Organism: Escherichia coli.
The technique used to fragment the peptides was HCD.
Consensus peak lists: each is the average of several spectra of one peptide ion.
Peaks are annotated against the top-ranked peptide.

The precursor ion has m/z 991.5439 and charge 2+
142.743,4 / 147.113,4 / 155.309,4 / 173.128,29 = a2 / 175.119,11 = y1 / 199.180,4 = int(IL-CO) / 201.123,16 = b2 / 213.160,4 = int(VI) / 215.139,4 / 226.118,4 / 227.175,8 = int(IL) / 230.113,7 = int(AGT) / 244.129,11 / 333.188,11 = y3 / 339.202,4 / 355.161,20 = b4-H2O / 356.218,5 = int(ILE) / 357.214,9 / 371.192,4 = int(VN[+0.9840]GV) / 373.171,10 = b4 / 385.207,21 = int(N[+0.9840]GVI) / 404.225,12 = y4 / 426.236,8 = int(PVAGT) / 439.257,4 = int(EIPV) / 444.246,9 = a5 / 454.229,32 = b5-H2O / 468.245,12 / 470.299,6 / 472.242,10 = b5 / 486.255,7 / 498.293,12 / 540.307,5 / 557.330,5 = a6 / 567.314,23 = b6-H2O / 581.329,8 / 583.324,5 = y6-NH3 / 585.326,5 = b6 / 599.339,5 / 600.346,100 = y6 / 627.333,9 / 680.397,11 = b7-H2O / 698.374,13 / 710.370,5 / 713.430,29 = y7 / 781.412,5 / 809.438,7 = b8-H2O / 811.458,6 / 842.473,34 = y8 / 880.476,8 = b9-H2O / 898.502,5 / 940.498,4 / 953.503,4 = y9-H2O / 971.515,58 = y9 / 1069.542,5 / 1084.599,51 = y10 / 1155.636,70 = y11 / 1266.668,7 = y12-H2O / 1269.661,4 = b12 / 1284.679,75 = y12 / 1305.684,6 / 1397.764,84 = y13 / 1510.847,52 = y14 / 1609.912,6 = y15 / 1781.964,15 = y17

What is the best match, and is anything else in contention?
TVN[+0.9840]GVILEALEEIPVAGTR (firm, 99%)

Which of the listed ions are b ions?
b2, b4, b5, b6 and b12.

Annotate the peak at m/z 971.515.
m/z 971.515 is assigned as y9, that is, the last 9 residues (EEIPVAGTR), charge 1+.